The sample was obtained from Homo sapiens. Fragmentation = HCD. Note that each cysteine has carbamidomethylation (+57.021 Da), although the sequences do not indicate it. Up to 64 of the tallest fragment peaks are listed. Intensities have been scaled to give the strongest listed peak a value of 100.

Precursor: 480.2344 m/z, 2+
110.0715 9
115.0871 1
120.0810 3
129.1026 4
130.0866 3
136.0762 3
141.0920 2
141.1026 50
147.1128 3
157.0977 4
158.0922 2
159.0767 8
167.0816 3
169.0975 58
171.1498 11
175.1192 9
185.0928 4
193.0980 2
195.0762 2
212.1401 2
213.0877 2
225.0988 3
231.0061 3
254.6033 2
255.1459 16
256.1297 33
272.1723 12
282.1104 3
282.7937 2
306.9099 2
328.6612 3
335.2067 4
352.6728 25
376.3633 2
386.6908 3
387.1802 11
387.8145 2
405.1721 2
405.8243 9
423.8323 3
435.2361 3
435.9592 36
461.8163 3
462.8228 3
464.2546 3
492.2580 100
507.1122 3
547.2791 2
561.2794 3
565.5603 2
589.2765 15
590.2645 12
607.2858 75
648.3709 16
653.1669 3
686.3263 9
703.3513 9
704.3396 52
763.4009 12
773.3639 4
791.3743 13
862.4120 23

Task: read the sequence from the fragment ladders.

For the precursor at m/z 480.2344 in charge state 2+, the neutral mass is 958.454 Da.

y series, reading in from the C-terminus, initial value water plus a proton (19.018):
y1 175.1192: +156.1014 = R
y2 272.1723: +97.0531 = P
y3 435.2361: +163.0638 = Y
y4 492.2580: +57.0219 = G
y5 607.2858: +115.0278 = a mass that would fit D
y6 704.3396: +97.0538 = P
y7 791.3743: +87.0347 = S
y8 862.4120: +71.0377 = A
Whole peptide (MH+) minus the last y ion: 97.05 = P

b series (read from the N-terminus; start 1.007, a proton):
b2 169.0975: +168.0902 = a gap, perhaps A + P
b3 256.1297: +87.0322 = S

Partial sequence: PASP<115.0278>GYPR.

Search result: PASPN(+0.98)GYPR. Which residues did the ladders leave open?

- N(+0.98): calculated 115.027, observed 115.0278
The peptide's calculated mass is 958.451 Da.

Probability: 99%
Assignments:
Imm-Y 136.0762
a2 141.1026
int SP-CO 157.0977
y1-NH3 158.0922
int AS 159.0767
int SP-H2O 167.0816
b2 169.0975
y1 175.1192
int SP 185.0928
int PN(+0.98) 213.0877
y2-NH3 255.1459
b3 256.1297
y2 272.1723
y6(2+) 352.6728
y7-H2O(2+) 387.1802
y3 435.2361
y4 492.2580
y5-NH3 590.2645
y5 607.2858
y6 704.3396
y7-H2O 773.3639
y7 791.3743
y8 862.4120